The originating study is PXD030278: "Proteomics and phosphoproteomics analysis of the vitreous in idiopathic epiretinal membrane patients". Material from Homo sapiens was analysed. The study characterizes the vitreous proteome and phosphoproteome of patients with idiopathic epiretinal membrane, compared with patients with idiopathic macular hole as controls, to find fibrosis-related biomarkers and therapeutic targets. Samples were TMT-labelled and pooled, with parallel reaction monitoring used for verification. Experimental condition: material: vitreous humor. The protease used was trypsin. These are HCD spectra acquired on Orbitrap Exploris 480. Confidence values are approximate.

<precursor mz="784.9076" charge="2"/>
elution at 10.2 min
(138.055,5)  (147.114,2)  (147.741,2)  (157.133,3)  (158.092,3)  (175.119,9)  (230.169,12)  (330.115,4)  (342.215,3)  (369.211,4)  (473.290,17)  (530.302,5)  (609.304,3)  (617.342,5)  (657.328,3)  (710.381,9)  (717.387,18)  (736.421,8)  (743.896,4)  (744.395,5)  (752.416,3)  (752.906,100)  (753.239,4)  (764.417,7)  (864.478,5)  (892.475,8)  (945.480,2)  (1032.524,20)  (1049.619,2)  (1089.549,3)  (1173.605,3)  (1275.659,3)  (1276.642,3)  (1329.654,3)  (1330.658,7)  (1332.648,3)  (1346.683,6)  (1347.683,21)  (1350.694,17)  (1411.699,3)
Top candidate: K(+229.16)DSGFQM(+15.99)NQLR
ID confidence: moderate, 75%
Other candidates: (+229.16)-KDSGFQM(+15.99)NQLR (very weak, 10%)
Protein match: Serotransferrin (TF, P02787)
Interpreted peaks, taking the likeliest candidate: 175.12 = y1 | 530.30 = y4 | 473.29 = b2 | 617.34 = b4 | 764.42 = b5 | 892.48 = b6 | 158.09 = y1-NH3 | 1032.52 = y9-CH4SO | 1089.55 = b8-CH4SO | 736.42 = a5 | 864.48 = a6 | 752.91 = parent-CH4SO^2 | 230.17 = intact tag